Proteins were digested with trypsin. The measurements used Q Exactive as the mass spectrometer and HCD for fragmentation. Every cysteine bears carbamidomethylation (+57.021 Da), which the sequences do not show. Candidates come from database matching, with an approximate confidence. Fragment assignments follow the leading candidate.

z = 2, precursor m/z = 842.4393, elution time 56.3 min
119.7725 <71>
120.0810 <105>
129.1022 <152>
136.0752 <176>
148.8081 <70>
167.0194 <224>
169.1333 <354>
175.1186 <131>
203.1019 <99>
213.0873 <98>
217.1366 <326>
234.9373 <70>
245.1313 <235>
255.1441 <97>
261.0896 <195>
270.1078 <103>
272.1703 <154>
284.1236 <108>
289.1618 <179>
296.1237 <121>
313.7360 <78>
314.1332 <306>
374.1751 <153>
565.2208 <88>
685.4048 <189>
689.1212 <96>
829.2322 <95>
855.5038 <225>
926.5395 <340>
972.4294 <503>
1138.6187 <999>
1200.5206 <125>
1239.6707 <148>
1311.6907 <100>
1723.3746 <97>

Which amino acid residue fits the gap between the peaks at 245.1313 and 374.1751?
Between the peaks lies a gap of 129.0438, matching glutamate (E), for which the residue mass is 129.0426.

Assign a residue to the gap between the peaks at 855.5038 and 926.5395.
Spacing 71.0357 -> alanine (A), residue mass 71.0371.

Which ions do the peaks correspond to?
y1 at 175.12, y2 at 272.17, y8 at 855.50, y9 at 926.54, y11 at 1138.62, y12 at 1239.67, b2 at 245.13, b3 at 374.18, y2-NH3 at 255.14, a2 at 217.14, internal PD at 213.09, internal ME at 261.09, internal PDA at 284.12, internal TPD-H2O at 296.12, internal TPD at 314.13

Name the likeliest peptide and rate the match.
- LMEATPDAGIIQTAPR: 0.99

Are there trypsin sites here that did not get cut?
It has none.

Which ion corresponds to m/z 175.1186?
Assignment for m/z 175.1186: y1, i.e. the last residue (R), charge 1+.

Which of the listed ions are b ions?
b2 and b3.